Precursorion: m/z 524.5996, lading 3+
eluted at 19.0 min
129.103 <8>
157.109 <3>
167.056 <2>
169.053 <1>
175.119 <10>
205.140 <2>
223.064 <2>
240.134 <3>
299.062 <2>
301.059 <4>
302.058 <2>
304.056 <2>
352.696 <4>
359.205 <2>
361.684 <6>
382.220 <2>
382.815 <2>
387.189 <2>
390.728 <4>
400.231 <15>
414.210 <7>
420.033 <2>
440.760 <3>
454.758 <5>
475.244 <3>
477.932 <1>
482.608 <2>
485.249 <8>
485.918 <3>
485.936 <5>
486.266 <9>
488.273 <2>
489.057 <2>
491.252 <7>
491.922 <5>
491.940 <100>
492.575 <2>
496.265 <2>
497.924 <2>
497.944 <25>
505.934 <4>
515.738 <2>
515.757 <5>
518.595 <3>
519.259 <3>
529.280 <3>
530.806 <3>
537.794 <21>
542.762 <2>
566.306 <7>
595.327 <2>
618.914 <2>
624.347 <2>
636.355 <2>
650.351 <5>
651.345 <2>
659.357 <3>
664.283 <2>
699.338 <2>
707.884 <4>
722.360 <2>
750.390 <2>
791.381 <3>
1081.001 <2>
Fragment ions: y1 +R = 175.119, y3 +PQ = 400.231, y5 +PS[Phospho] = 664.283, b3 +RQE = 414.210, b5 +PL = 624.347, b6^2 +R = 390.728, b7^2 +Q = 454.758, b11^2 = 699.338, y1-H2O = 157.109, y3-H2O = 382.220, y5-H3PO4 = 566.306, y9-H3PO4^2 = 530.806, y10-H3PO4^2 = 595.327, y11-H3PO4^2 = 659.357, b9-H3PO4^2 = 537.794, b11-H3PO4^2 = 650.351, p-H3PO4^3 = 491.940, p-H2O^3 = 518.595
Ranking:
1. RQEPLRQPS[Phospho]PQR (prob. 99%)
Modifications: phosphorylation on S9
Elemental formula: C62H107N24O22P
Error: +2.6 ppm
Share of listed intensity explained: 55%
Neutral mass: 1570.777 Da
Residues whose order the peaks leave open: R1-E3, P4-L5, P8-S9, P10-Q11

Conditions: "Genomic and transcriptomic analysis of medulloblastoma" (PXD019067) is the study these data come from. Source organism: Mus musculus. The study asks how loss of the nuclear-envelope phosphatase CTDNEP1 drives MYC-amplified medulloblastoma. Label-free phosphoproteomics compared primary cerebellar neural progenitor cells from Ctdnep1 conditional knockout mice with control mice to find candidate CTDNEP1 substrates. Primary cerebellar neural progenitor cells, trypsin digestion, phosphopeptide analysis; nano-LC (EASY-nLC 1200, PepMap C18, 260 min gradient) on Orbitrap Fusion Lumos, data-dependent HCD MS/MS, label-free; PEAKS Studio 8.5. The sample: material: cerebellar neural progenitor cells (primary culture); extract: phosphopeptides. Protease for the digest: trypsin.